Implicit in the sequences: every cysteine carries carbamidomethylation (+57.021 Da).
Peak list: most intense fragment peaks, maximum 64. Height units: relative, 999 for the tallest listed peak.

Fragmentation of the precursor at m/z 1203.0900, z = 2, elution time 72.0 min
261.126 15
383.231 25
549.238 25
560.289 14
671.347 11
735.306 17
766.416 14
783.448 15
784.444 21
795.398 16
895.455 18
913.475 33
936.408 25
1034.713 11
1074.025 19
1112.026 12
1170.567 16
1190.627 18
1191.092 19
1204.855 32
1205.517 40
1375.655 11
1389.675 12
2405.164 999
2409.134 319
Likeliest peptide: LAGDKWLEPYTDVEIDNMPAK
Assignment confidence: 90%
Next best: none
Monoisotopic mass: 2404.1621 Da
Backbone bonds with an ion: 5 of 20
Protein match: Ferrochelatase (hemH, A0A1J7BUK0)
Residues: 253-273
Annotation: 560.289 -> y5, 671.347 -> b6, 766.416 -> b7-18, 784.444 -> b7, 895.455 -> b8-18, 913.475 -> b8, 1389.675 -> b12

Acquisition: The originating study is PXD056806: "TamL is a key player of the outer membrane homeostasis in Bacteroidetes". Species sampled: Flavobacterium johnsoniae. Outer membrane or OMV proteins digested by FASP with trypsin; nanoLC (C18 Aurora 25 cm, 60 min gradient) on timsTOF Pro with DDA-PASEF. Sample conditions: medium: CYE medium. Digestion enzyme: trypsin. Mass spectrometer: timsTOF Pro.